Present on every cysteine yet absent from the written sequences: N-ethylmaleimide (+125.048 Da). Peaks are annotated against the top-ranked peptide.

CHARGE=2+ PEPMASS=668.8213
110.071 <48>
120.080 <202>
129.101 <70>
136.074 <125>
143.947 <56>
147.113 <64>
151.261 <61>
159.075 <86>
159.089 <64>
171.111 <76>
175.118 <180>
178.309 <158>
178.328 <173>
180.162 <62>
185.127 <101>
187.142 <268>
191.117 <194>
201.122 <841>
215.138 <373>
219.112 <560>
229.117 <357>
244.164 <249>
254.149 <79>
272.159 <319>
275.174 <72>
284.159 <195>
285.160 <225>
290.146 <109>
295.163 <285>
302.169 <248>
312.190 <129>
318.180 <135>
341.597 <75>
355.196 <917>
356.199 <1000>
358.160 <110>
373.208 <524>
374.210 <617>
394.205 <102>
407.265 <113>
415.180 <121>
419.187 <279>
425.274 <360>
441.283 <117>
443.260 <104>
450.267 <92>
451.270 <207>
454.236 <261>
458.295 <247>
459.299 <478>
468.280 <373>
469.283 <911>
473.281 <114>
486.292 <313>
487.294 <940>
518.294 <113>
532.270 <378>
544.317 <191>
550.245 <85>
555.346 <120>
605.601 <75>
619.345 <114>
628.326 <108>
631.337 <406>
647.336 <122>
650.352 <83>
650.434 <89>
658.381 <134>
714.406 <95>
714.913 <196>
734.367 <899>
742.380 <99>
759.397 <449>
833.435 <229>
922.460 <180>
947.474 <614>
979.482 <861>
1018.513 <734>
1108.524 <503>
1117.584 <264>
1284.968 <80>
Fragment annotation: 979.482 y8; 201.122 a2; 1108.524 y9; 759.397 y6; 631.337 y5; 532.270 y4; 229.117 b2; 419.187 y3; 922.460 y7; 175.118 y1; 136.074 Y immonium; 415.180 b4; 358.160 b3; 290.146 y2
Hits:
#1 DLEGYQVIEDR [99%]
Mods: none
Theoretical neutral mass: 1335.6307 Da
Error: -2.0 ppm
Observed mass: 1335.628 Da
Further peaks fit a co-eluting peptide: FAVANVSEETLR (2+, m/z 668.35): 219.112 b2; 318.180 b3; 518.294 y4; 647.336 y5; 734.367 y6; 833.435 y7; 947.474 y8; 1018.513 y9; 1117.584 y10

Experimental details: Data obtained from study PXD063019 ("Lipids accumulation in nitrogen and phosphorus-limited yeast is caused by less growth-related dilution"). Organisms in this study: Yarrowia lipolytica and Rhodotorula toruloides. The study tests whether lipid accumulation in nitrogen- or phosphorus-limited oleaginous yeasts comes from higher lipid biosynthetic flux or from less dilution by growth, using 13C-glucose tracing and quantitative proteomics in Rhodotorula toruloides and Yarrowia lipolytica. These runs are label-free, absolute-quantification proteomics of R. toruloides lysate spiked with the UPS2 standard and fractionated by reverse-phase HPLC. Conditions of this sample: strain: IFO0880; material: cells; method: label-free data-dependent acquisition, Orbitrap Fusion Lumos. Digestion protease: trypsin. MS/MS fragmentation: HCD.